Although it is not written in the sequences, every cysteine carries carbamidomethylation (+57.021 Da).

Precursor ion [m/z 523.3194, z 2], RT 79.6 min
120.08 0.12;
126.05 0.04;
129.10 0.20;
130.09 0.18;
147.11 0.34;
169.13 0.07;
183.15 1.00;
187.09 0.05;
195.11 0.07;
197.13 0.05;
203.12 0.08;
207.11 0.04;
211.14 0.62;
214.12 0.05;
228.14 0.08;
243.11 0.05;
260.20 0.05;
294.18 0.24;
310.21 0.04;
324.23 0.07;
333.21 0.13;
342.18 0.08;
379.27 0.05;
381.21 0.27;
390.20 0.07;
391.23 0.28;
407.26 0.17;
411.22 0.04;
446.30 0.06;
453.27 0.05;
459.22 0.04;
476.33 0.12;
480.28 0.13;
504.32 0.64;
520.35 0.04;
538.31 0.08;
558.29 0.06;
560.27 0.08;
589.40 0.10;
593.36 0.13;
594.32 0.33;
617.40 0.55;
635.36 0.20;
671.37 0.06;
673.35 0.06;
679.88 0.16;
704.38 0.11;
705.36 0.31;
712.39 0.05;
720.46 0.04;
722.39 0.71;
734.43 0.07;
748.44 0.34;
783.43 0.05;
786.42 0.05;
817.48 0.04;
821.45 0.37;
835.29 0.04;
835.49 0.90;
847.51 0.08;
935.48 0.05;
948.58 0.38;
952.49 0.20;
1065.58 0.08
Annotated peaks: 147.11 -> y1 +K, 333.21 -> y3 +SV, 446.30 -> y4 +L, 593.36 -> y5 +F, 835.49 -> y7 +LE, 948.58 -> y8 +L, 211.14 -> b2 +PL, 324.23 -> b3 +L, 453.27 -> b4 +E, 129.10 -> y1-H2O, 130.09 -> y1-NH3, 817.48 -> y7-H2O, 183.15 -> a2, 390.20 -> int LEF, 120.08 -> imm. F
Leading candidate: PLLEFLSVK
Estimated probability: 99%
PTMs: none | Formula: C51H84N10O13 | Theoretical neutral mass: 1044.6219 Da | Explained intensity: 38% | Cleavages seen: 7 of 8 | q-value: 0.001 | Source protein: Eukaryotic translation initiation factor 3 subunit E (Eif3e, P60229) | Protein positions: 21-29 | Protein's organism: Mus musculus | Measured neutral mass: 1044.624 Da | Termini: one end was not made by the enzyme | Residues the ladder does not order: S7-V8

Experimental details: In terms of species, the sample is from Mus musculus. Enzyme: trypsin. The mass spectrometer used was Orbitrap Exploris 480, with HCD as the fragmentation method.